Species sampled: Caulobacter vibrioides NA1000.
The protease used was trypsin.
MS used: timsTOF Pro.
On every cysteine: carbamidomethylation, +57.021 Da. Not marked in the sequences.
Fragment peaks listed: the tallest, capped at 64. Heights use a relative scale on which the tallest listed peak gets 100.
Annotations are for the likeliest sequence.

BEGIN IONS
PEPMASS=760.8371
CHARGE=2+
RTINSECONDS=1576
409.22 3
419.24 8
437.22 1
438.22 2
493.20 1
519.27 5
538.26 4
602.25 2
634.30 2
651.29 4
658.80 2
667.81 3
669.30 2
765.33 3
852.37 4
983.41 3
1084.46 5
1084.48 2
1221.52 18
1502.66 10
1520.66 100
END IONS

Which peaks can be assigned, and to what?
437.22: b4
519.27: y5
538.26: b5
602.25: y11-H2O 2+
634.30: y6
651.29: b6-H2O
658.80: y12-H2O 2+
667.81: y12 2+
669.30: b6
765.33: y7
852.37: y8
983.41: y9
1084.46: y10
1221.52: y11
1520.66: p

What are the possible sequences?
GEIHTMSMDGGVMR
Chance of being right: 0.99

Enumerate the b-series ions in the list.
b4, b5 and b6.

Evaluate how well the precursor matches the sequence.
Theoretical m/z 760.8364; mass error +1.0 ppm.

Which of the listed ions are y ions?
y5, y6, y7, y8, y9, y10, y11 and y12.